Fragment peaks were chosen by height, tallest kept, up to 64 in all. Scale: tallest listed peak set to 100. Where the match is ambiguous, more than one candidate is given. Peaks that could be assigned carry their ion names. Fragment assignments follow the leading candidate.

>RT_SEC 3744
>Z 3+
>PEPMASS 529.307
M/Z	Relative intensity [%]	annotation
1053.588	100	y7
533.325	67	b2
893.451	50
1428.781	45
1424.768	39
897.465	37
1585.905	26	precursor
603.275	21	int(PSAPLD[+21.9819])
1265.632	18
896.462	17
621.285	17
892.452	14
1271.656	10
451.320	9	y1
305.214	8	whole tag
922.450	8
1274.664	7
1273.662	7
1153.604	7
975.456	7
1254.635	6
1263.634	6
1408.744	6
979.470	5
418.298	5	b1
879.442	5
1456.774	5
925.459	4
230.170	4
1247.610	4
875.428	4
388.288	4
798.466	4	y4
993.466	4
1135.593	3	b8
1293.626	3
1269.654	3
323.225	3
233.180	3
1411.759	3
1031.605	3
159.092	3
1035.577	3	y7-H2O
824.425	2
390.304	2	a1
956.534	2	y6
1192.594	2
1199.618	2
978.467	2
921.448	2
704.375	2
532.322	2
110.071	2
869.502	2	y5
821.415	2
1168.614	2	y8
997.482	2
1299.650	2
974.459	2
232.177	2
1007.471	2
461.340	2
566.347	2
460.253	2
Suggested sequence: [+304.2071]-IDPSAPLDK[+304.2071], carrying a sodium ion in place of a proton (+21.982 Da) at an undetermined site (90%)

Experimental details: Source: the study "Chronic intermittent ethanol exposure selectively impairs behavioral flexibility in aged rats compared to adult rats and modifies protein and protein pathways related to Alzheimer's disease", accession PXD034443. This sample is of Rattus norvegicus origin. Recorded for this sample: material: hippocampus; time: aged (70 weeks old at start); tmt mix: ethanol gavage and water gavage rats; fraction: 2. The sample was digested using trypsin. Instrument for these spectra: Q Exactive HF.